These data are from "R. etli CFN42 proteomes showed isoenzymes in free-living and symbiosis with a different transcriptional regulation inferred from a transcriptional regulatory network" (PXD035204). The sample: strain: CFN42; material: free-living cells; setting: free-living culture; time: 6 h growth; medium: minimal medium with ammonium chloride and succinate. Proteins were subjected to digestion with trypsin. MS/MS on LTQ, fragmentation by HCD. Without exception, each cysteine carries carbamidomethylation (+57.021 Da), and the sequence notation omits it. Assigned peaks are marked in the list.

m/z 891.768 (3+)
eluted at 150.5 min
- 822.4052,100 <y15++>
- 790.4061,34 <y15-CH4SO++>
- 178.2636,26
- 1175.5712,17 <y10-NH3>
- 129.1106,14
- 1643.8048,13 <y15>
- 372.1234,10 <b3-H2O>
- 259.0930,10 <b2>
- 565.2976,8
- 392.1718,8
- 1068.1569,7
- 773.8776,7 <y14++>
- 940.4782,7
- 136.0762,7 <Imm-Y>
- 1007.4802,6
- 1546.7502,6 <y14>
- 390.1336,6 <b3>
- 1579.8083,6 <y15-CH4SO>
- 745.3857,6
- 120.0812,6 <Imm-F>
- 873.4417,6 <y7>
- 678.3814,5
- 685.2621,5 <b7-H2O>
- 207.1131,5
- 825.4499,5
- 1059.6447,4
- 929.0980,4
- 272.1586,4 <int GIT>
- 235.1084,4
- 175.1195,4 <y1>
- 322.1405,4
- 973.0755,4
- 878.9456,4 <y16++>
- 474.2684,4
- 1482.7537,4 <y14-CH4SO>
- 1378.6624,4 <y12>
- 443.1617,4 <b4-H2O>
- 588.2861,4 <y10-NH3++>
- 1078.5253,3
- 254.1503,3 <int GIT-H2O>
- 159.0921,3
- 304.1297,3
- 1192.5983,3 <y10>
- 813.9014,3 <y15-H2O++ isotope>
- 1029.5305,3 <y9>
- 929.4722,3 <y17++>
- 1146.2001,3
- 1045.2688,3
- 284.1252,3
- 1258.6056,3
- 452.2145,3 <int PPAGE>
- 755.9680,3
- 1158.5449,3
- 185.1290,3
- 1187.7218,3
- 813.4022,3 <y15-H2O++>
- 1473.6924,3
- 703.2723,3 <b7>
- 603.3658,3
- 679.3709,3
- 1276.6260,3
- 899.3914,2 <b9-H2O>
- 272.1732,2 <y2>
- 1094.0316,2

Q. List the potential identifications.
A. EEMAGQGITLPPAGEYGVGHIFM(+15.99)PR
Confidence: high, 99%

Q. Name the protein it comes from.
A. Glutamate synthase [NADPH] large chain (gltB, Q2K4B4), residues 102 to 126.

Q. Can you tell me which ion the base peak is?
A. The peak at m/z 822.4052 belongs to y15++, i.e. the last 15 residues (PPAGEYGVGHIFMPR), charge 2+.

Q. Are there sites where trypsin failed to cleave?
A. Zero.